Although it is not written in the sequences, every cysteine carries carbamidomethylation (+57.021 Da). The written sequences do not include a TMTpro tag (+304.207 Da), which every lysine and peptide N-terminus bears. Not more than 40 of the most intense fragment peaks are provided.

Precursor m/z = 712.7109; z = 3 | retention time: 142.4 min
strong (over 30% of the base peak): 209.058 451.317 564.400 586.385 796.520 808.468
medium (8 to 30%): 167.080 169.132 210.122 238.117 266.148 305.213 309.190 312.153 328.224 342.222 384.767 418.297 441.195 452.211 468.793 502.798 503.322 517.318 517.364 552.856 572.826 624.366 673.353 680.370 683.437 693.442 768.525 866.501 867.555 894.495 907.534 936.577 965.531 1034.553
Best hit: LVS[Phospho]PLAS[Phospho]PVDEIK (99%)
Mods: phosphorylation on S3 and phosphorylation on S7; Formula: C78[13C]14H158N16[15N]4O32P2; Calculated mass: 2135.1177 Da; Share of listed intensity explained: 60%; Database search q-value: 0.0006; Precursor neutral mass: 2135.111 Da
Annotated peaks: 451.317 [y(1)], 564.400 [y(2)], 693.442 [y(3)], 808.468 [y(4)], 907.534 [y(5)], 502.798 [y(6)(2+)], 418.297 [b(1)], 517.364 [b(2)], 894.495 [b(5)], 965.531 [b(6)], 572.826 [y(8)-H3PO4(2+)], 586.385 [b(3)-H3PO4], 683.437 [b(4)-H3PO4], 796.520 [b(5)-H3PO4], 867.555 [b(6)-H3PO4], 1034.553 [b(7)-H3PO4], 866.501 [a(5)], 312.153 [internal PVD], 441.195 [internal PVDE], 305.213 [intact tag]

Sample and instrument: Digestion was done with trypsin. Precursors were fragmented using HCD.